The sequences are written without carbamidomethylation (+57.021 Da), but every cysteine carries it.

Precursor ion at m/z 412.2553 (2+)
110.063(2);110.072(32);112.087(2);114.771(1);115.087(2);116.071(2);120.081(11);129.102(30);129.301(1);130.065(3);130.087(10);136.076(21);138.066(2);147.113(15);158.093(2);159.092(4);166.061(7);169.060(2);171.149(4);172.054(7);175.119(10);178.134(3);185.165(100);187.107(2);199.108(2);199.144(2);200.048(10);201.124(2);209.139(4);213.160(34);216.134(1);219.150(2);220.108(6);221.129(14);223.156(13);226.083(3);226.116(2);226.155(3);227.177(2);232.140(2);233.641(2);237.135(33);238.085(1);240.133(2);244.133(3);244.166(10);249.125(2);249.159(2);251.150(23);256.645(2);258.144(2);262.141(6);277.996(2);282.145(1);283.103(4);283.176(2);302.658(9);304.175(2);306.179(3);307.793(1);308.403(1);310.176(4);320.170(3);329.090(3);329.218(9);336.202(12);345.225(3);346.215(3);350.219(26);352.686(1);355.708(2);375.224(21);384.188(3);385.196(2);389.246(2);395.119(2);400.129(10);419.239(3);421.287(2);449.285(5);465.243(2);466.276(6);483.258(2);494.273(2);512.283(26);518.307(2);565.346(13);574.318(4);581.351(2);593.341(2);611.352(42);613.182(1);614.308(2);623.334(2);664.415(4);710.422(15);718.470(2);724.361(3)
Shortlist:
1. LVVHLS[Formyl]K [0.90]
Mods: formylation on S6; Formula: C38H66N10O10; Monoisotopic mass: 822.4963 Da; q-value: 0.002; Source protein: Ribulose bisphosphate carboxylase/oxygenase activase, chloroplastic (LOC100836073, I1IJ15); Protein positions: 132-138; Stretches of unproven order: none
Peaks accounted for: 110.072 is immonium H | 129.102 is y1-H2O+ | 130.087 is y1-NH3+ | 147.113 is y1+ | 171.149 is internal VV-CO | 185.165 is a2+ | 199.144 is internal VV | 209.139 is internal VH-CO | 213.160 is b2+ | 223.156 is internal HL-CO | 237.135 is internal VH | 251.150 is internal HL | 256.645 is y4++ | 262.141 is y2+ | 306.179 is y5++ | 336.202 is internal VVH | 350.219 is internal VHL | 375.224 is y3+ | 449.285 is b4+ | 465.243 is internal VHLS[Formyl] | 494.273 is y4-H2O+ | 512.283 is y4+ | 593.341 is y5-H2O+ | 611.352 is y5+ | 710.422 is y6+

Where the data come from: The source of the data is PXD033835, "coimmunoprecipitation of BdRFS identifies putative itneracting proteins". The biological source of the sample is Brachypodium distachyon. Experimental condition: material: leaf; health: healthy; extract: co-immunoprecipitation eluate, in-gel trypsin digest. Proteolysis: trypsin. Measured on Q Exactive HF (HCD).